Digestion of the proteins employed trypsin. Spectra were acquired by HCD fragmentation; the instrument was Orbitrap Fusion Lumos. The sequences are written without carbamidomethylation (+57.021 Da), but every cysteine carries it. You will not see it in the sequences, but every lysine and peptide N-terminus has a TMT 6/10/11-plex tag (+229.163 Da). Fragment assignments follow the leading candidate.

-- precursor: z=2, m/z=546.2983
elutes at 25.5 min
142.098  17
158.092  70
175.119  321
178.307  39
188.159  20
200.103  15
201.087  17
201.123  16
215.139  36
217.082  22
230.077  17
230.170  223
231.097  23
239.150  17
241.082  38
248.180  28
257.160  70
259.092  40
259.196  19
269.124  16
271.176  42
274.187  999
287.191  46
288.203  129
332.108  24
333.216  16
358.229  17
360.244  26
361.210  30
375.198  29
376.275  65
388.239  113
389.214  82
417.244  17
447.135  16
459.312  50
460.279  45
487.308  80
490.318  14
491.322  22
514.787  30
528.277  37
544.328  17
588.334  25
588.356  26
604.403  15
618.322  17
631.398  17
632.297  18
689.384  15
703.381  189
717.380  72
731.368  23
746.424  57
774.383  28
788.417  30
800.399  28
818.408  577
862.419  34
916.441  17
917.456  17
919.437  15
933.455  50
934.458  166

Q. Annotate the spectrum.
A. y1 +R (175.119), y2 +V (274.187), y3 +D (389.214), b1 +G (287.191), b2 +T (388.239), b3 +V (487.308), b4 +T (588.356), b5 +D (703.381), b6 +D (818.408), y1-NH3 (158.092), y2-NH3 (257.160), b6-H2O (800.399), a1 (259.196), a2 (360.244), a3 (459.312), internal-TV (201.123), internal-TD (217.082), internal-TDD (332.108), whole tag (230.170)

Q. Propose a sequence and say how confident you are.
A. GTVTDDVR
Reliability: firm
Lower-ranked matches: none in contention

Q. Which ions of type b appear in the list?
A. b1, b2, b3, b4, b5 and b6.

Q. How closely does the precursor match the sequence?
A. Error -0.1 ppm vs. calculated m/z 546.2983.

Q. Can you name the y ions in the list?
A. y1, y2 and y3.